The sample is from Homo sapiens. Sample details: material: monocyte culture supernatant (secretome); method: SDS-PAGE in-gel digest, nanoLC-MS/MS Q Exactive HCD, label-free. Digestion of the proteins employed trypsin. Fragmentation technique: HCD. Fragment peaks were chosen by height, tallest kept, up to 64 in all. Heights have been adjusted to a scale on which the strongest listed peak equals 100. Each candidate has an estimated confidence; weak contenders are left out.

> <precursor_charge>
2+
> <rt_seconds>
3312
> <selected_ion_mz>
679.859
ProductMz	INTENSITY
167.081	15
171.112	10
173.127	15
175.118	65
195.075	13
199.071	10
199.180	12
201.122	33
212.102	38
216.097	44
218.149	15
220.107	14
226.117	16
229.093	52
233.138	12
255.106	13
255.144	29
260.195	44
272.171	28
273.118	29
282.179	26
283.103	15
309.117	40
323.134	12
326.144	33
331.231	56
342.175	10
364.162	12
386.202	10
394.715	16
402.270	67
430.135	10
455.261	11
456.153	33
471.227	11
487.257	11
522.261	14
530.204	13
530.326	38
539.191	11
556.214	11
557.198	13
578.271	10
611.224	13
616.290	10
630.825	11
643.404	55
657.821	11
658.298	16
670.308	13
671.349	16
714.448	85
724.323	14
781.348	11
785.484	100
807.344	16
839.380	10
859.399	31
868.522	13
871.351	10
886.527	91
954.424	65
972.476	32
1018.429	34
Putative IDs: {"[+42.0106]-QGNMTAALQAALK": "very high"}
Mods: acetylation on the N-terminus | Formula: C57H99N17O19S | Intensity explained: 38% | Bonds covered: 8 of 12 | Species: Homo sapiens | Residues whose order the peaks leave open: Q1-M4, L12-K13
Peak identities: 260.195 y2 | 331.231 y3 | 402.270 y4 | 530.326 y5 | 643.404 y6 | 714.448 y7 | 785.484 y8 | 886.527 y9 | 868.522 y9-H2O | 456.153 b4-NH3 | 556.214 b5-H2O | 557.198 b5-NH3 | 671.349 parent-NH3++